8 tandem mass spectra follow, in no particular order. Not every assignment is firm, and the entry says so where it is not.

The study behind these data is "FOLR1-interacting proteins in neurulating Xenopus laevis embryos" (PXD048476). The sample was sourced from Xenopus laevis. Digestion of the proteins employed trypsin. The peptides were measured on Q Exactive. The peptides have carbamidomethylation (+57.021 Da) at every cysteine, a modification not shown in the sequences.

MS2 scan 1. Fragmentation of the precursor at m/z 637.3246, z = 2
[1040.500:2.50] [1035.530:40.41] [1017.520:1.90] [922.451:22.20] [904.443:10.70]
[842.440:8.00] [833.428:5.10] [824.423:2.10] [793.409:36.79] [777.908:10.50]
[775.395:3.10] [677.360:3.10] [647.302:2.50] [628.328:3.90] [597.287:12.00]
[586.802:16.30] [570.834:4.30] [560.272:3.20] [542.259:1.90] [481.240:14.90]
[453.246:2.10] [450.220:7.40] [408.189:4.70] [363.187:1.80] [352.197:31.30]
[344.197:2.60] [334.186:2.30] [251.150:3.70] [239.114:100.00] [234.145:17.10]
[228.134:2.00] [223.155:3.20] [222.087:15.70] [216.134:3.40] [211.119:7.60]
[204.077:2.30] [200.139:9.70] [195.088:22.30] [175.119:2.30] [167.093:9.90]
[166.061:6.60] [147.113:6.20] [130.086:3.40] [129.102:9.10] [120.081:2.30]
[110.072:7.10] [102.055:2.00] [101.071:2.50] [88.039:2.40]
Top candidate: THIEPVFSESK, 0.99
Ions assigned: y1 = 147.113 | y2 = 234.145 | y3 = 363.187 | y4 = 450.220 | y5 = 597.287 | y7 = 793.409 | y8 = 922.451 | y9 = 1035.530 | y10^2 = 586.802 | b2 = 239.114 | b3 = 352.197 | b4 = 481.240 | b6 = 677.360 | b7 = 824.423 | b9 = 1040.500 | y1-H2O = 129.102 | y1-NH3 = 130.086 | y2-H2O = 216.134 | y7-H2O = 775.395 | y8-H2O = 904.443 | y9-H2O = 1017.520 | b3-H2O = 334.186 | a2 = 211.119 | a4 = 453.246 | internal HI-CO = 223.155 | internal HI = 251.150 | internal PVF = 344.197 | internal PVFSE = 560.272 | internal PVFSES = 647.302 | imm. E = 102.055 | imm. H = 110.072 | imm. F = 120.081

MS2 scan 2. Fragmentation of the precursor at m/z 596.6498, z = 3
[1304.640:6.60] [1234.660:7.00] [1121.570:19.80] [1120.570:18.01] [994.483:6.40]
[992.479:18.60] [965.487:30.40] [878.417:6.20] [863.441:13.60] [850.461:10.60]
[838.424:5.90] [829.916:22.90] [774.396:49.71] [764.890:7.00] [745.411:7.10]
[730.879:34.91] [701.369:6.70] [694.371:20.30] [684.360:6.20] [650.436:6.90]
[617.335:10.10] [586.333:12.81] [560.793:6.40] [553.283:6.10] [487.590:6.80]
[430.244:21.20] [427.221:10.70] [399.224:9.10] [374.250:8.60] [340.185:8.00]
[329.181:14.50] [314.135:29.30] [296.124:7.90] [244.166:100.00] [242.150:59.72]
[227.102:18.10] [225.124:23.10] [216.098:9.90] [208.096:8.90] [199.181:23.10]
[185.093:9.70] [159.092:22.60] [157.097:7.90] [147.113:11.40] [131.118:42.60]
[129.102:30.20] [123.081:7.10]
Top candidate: IQSPEIKEYNGVWPK, 0.50 / IQSPELKEYNGVWPK, 0.50
Mass alone cannot separate the I and L versions.
Ions assigned (first sequence): y1 = 147.113 | y2 = 244.166 | y3 = 430.244 | y5 = 586.333 | y7 = 863.441 | y8 = 992.479 | y9 = 1120.570 | y9^2 = 560.793 | y10^2 = 617.335 | b2 = 242.150 | b3 = 329.181 | y1-H2O = 129.102 | y13-H2O^2 = 764.890 | b2-NH3 = 225.124 | internal GV = 157.097 | internal SP = 185.093 | internal QS = 216.098 | internal PE = 227.102 | internal SPE-H2O = 296.124 | internal SPE = 314.135 | internal PEI = 340.185 | internal SPEI = 427.221 | imm. W = 159.092 | y9 isotope = 1121.570

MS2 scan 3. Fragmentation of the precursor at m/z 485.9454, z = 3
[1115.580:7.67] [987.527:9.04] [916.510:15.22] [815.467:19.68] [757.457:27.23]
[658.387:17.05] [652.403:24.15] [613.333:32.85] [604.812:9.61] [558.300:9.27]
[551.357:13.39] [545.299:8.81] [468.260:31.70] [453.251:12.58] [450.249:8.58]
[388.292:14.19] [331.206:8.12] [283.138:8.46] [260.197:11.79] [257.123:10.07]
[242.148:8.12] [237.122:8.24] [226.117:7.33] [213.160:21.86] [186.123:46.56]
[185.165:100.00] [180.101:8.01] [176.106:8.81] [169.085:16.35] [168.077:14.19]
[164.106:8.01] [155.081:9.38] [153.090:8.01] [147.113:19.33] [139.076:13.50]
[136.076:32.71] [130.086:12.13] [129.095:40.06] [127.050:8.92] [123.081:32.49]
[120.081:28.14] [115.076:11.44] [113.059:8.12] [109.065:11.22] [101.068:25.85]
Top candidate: VIQGAATYTYKLK, 0.99
Ions assigned: y1 = 147.113 | y2 = 260.197 | y3 = 388.292 | y4 = 551.357 | y5 = 652.403 | y6 = 815.467 | y7 = 916.510 | b2 = 213.160 | y1-NH3 = 130.086 | y7-NH3^2 = 450.249 | y11-H2O^2 = 613.333 | a2 = 185.165 | internal IQ = 242.148 | internal QGA = 257.123 | imm. Y = 136.076

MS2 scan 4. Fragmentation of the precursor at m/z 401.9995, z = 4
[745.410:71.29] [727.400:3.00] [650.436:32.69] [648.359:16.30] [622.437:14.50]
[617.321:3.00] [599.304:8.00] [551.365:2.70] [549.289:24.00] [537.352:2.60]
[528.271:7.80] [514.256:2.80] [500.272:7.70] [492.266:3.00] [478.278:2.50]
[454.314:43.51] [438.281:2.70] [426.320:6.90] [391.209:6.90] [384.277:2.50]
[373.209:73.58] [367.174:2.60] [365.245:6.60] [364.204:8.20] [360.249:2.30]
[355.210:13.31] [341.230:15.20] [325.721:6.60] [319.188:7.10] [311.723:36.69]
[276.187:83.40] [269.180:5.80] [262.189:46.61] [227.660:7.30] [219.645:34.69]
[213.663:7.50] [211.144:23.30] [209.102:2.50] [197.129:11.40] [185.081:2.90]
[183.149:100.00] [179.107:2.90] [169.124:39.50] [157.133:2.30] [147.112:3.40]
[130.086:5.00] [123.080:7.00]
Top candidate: ALRLPVPIPVGHHAK, 0.99
Ions assigned: y1 = 147.112 | y3 = 355.210 | y4 = 492.266 | y5 = 549.289 | y6 = 648.359 | y7 = 745.410 | y7^2 = 373.209 | y9^2 = 478.278 | y9^3 = 319.188 | b3 = 341.230 | b4 = 454.314 | b4^2 = 227.660 | b5 = 551.365 | b5^2 = 276.187 | b6 = 650.436 | b6^2 = 325.721 | y1-NH3 = 130.086 | b7-H2O^2 = 365.245 | a2 = 157.133 | a4 = 426.320 | a6 = 622.437 | internal LP-CO = 183.149 | internal PV = 197.129 | internal HA = 209.102 | internal LP = 211.144 | internal PVGH = 391.209 | internal PVGHH = 528.271 | internal PVGHHA = 599.304

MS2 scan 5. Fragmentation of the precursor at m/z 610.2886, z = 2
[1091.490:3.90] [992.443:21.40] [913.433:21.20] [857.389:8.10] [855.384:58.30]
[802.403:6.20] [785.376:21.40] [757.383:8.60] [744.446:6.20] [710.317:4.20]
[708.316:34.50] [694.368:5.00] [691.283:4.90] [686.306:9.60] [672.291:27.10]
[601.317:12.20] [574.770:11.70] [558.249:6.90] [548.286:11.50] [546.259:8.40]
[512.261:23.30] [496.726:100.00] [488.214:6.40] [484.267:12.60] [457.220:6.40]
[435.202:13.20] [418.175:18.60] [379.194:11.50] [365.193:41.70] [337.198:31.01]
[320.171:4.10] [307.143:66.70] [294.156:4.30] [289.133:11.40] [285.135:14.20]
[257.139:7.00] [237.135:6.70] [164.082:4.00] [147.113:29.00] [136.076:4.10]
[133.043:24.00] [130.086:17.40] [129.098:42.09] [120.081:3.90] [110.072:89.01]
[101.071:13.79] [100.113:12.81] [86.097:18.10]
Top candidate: AGVHFCIQCK, 0.99
Ions assigned: y1 = 147.113 | y2 = 307.143 | y3 = 435.202 | y4 = 548.286 | y5 = 708.316 | y6 = 855.384 | y7 = 992.443 | y7^2 = 496.726 | y8^2 = 546.259 | y9^2 = 574.770 | b4 = 365.193 | b5 = 512.261 | b6 = 672.291 | b7 = 785.376 | b8 = 913.433 | b8^2 = 457.220 | y1-NH3 = 130.086 | y2-H2O = 289.133 | y3-NH3 = 418.175 | y5-NH3 = 691.283 | y7-NH3^2 = 488.214 | a2 = 101.071 | a4 = 337.198 | a5 = 484.267 | a7 = 757.383 | internal VH = 237.135 | internal HF-CO = 257.139 | internal HF = 285.135 | internal GVH = 294.156 | internal HFCI = 558.249 | imm. L/I = 86.097 | imm. H = 110.072 | imm. F = 120.081 | imm. C(cam) = 133.043

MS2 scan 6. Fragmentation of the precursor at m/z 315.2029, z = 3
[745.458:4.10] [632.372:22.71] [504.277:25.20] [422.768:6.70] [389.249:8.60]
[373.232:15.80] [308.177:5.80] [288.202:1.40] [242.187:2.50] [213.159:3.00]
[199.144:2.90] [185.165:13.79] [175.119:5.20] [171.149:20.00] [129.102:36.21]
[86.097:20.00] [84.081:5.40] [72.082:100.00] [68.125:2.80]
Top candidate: VVLKDTLR, 0.99
Ions assigned: y1 = 175.119 | y2 = 288.202 | y3 = 389.249 | y4 = 504.277 | y5 = 632.372 | y6 = 745.458 | y6^2 = 373.232 | y7^2 = 422.768 | b2 = 199.144 | y5-NH3^2 = 308.177 | a2 = 171.149 | internal VL-CO = 185.165 | internal VL = 213.159 | internal LK = 242.187 | imm. V = 72.082 | imm. K-NH3 = 84.081 | imm. L/I = 86.097

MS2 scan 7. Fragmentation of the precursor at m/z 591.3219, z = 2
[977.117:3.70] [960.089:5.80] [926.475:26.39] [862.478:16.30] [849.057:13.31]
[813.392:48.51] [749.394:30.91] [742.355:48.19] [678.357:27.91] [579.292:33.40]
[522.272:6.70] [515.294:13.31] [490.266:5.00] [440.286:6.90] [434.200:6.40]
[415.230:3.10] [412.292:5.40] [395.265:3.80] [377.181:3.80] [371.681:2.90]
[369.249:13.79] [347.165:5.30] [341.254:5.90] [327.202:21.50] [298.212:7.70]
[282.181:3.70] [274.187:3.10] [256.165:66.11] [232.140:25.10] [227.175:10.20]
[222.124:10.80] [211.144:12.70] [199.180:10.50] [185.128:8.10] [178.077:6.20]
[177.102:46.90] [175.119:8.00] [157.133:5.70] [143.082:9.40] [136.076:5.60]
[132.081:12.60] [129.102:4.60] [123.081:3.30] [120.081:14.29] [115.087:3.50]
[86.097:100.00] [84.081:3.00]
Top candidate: AAILAYGTM(ox)VR, 0.99
Ions assigned: y1 = 175.119 | y2 = 274.187 | y4 = 522.272 | y5 = 579.292 | y6 = 742.355 | y6^2 = 371.681 | y7 = 813.392 | y8 = 926.475 | b2 = 143.082 | b3 = 256.165 | b4 = 369.249 | b5 = 440.286 | y5-CH4SO = 515.294 | y6-CH4SO = 678.357 | y7-CH4SO = 749.394 | y8-CH4SO = 862.478 | a2 = 115.087 | a4 = 341.254 | a5 = 412.292 | internal AI-CO = 157.133 | internal AI = 185.128 | internal IL-CO = 199.180 | internal IL = 227.175 | internal AIL = 298.212 | imm. L/I = 86.097 | imm. Y = 136.076

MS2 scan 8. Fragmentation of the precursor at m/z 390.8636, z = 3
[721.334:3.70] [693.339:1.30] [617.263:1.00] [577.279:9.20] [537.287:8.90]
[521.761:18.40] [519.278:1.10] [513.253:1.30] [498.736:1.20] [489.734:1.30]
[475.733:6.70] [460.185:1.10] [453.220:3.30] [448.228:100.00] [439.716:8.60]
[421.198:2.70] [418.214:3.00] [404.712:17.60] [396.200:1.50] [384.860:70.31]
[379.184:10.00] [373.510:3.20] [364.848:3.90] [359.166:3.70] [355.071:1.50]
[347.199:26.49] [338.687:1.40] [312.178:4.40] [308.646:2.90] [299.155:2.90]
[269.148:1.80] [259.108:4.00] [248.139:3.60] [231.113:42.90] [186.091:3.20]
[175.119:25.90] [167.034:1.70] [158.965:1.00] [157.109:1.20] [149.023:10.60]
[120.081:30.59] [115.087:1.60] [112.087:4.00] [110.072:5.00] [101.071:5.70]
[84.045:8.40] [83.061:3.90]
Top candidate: QFSDRPQHR, 0.99
Ions assigned: y1 = 175.119 | y2 = 312.178 | y4 = 537.287 | y4^2 = 269.148 | y5^2 = 347.199 | y6^2 = 404.712 | y7^2 = 448.228 | y7^3 = 299.155 | y8^2 = 521.761 | b8^2 = 498.736 | y1-H2O = 157.109 | y4-H2O = 519.278 | y5-NH3^2 = 338.687 | y6-NH3^2 = 396.200 | y7-NH3^2 = 439.716 | y8-NH3^2 = 513.253 | b2-NH3 = 259.108 | b4-H2O = 460.185 | b5-NH3 = 617.263 | b5-H2O^2 = 308.646 | b7-H2O^2 = 421.198 | b8-H2O^2 = 489.734 | a1 = 101.071 | a2 = 248.139 | prec-H2O^3 = 384.860 | internal SDR = 359.166 | imm. Q-NH3 = 84.045 | imm. H = 110.072 | imm. R-NH3 = 112.087 | imm. F = 120.081